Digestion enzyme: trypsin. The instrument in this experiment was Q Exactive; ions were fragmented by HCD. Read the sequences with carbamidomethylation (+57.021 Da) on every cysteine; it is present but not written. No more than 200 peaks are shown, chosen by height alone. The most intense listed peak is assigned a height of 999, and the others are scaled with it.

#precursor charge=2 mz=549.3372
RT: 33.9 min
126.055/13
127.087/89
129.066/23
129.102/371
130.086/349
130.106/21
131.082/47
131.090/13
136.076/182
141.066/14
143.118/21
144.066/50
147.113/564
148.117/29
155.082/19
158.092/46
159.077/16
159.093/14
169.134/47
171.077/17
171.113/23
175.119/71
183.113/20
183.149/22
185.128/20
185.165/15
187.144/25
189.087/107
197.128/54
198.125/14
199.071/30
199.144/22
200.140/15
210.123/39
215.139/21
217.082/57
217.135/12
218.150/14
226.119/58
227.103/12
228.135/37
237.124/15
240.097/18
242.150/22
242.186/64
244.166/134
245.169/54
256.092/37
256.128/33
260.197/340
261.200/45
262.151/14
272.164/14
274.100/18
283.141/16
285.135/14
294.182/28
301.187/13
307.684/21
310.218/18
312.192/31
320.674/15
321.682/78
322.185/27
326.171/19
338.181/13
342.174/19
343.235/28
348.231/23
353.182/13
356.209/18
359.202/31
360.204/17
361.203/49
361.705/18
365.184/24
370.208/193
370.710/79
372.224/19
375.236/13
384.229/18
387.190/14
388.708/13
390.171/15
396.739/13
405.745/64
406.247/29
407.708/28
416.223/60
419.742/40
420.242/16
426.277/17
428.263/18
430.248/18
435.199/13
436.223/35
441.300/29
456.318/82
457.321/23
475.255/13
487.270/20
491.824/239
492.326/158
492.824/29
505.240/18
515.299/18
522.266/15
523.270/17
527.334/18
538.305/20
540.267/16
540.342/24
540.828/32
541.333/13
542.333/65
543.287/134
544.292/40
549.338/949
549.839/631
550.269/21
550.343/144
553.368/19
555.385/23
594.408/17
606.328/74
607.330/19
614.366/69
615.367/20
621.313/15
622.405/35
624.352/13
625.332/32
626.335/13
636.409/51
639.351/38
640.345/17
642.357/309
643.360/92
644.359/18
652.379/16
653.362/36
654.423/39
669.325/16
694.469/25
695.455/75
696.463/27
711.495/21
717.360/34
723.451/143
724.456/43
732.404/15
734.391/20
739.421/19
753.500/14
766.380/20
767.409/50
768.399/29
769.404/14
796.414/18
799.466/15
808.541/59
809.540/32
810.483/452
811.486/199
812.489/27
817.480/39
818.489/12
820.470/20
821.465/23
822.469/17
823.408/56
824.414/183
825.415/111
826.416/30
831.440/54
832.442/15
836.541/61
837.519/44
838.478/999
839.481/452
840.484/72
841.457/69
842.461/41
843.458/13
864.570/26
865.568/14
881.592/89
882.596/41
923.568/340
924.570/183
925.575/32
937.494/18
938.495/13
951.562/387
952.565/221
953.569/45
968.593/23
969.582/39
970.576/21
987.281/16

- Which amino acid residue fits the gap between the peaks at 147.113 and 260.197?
  The peaks are 113.084 apart, matching leucine or isoleucine (L/I) with residue mass 113.084.

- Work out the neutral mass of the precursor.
  First m/z − 1.00728, then × 2: 1096.660 Da.

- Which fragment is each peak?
  129.102 = y1-18; 130.086 = y1-17; 130.106 = y1-18 M+1; 131.082 = int TG-28; 131.090 = y1-17 M+1; 141.066 = int TG-18; 143.118 = int GL-28; 147.113 = y1; 148.117 = y1 M+1; 159.077 = int TG; 169.134 = int VP-28; 171.113 = int GL; 189.087 = a2; 197.128 = int VP; 199.071 = b2-18; 217.082 = b2; 256.092 = b3-18; 260.197 = y2; 261.200 = y2 M+1; 274.100 = b3; 321.682 = b6(2+); 322.185 = b6(2+) M+1; 361.203 = b7-18(2+); 361.705 = b7-18(2+) M+1; 370.208 = b7(2+); 370.710 = b7(2+) M+1; 387.190 = b4; 419.742 = b8(2+); 420.242 = b8(2+) M+1; 428.263 = int TGLR; 441.300 = y8(2+); 456.318 = y4; 457.321 = y4 M+1; 491.824 = y9(2+); 492.326 = y9(2+) M+1; 492.824 = y9(2+) M+2; 540.828 = prec-17(2+); 541.333 = prec-17(2+) M+1; 543.287 = b5; 544.292 = b5 M+1; 549.338 = prec(2+); 549.839 = prec(2+) M+1; 550.343 = prec(2+) M+2; 555.385 = y5; 614.366 = a6; 615.367 = a6 M+1; 624.352 = b6-18; 625.332 = b6-17; 626.335 = b6-17 M+1; 642.357 = b6; 643.360 = b6 M+1; 644.359 = b6 M+2; 810.483 = a8; 811.486 = a8 M+1; 812.489 = a8 M+2; 820.470 = b8-18; 838.478 = b8; 839.481 = b8 M+1; 840.484 = b8 M+2; 864.570 = y8-17; 865.568 = y8-17 M+1; 881.592 = y8; 882.596 = y8 M+1; 923.568 = a9; 924.570 = a9 M+1; 925.575 = a9 M+2; 951.562 = b9; 952.565 = b9 M+1; 953.569 = b9 M+2

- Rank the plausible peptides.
  DTGLRVPVIK
Match confidence: firm, 99%
Probable co-eluting peptide: KLTPITYPQGLAM[Oxidation]AK [z=3] - 218.150 = y2; 242.186 = b2; 343.235 = b3; 365.184 = y3; 436.223 = y4; 553.368 = b5; 606.328 = y6; 734.391 = y7; 817.480 = b7; 831.440 = y8